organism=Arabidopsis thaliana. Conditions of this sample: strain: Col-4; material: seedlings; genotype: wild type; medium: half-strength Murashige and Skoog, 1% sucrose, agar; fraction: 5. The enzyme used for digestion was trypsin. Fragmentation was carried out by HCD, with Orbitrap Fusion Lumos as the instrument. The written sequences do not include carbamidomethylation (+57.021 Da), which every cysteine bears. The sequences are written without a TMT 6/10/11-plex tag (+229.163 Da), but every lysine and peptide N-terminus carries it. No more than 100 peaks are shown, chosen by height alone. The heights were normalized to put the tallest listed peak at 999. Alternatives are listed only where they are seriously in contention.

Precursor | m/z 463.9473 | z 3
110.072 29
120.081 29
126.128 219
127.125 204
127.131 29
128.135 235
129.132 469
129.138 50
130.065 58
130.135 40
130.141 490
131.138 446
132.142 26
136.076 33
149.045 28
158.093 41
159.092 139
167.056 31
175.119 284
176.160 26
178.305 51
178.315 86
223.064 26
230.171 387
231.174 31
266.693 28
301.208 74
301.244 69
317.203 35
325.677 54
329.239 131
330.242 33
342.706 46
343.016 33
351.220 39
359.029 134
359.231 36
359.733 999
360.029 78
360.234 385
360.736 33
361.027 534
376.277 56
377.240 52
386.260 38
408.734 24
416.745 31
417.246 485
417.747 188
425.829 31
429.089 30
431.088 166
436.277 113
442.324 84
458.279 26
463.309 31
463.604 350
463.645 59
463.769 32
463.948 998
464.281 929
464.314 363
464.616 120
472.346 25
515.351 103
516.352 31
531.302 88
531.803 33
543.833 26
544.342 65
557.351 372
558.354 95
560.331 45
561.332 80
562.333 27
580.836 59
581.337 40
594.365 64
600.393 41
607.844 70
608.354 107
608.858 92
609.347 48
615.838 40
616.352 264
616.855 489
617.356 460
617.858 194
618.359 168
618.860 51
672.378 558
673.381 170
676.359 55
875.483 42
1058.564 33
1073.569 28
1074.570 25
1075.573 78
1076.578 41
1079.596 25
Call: VLDDWKR
How sure: confident
Modified residues: only the fixed ones; Chemical formula: C58[13C]8H106N14[15N]2O16; Calculated monoisotopic mass: 1388.8182 Da; Mass error: +1.4 ppm; Explained intensity: 62%; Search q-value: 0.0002; Measured neutral mass: 1388.820 Da
Annotation: y3++ 359.733, precursor+++ 463.948, precursor+++ iso1 464.281, b4+ 672.378, tag reporter 130.141, y4++ 417.246, tag reporter 129.132, tag reporter 131.138, tag ion 230.171, y3++ iso1 360.234, b3+ 557.351, y1+ 175.119, tag reporter 128.135, tag reporter 126.128, tag reporter 127.125, y4++ iso1 417.747, b4+ iso1 673.381, imm W 159.092, b1+ 329.239, precursor+++ iso2 464.616, y2-NH3+ 515.351, b3+ iso1 558.354, y6++ 531.302, b2+ 442.324, a1+ 301.244, WK internal 544.342, tag reporter 129.138, y1-NH3+ 158.093, tag reporter 130.135, y3-NH3++ 351.220, b1+ iso1 330.242, y3++ iso2 360.736, y6++ iso1 531.803, WK-CO internal 516.352, tag ion iso1 231.174, tag reporter 127.131, y2++ 266.693, tag reporter iso1 132.142, y4-NH3++ 408.734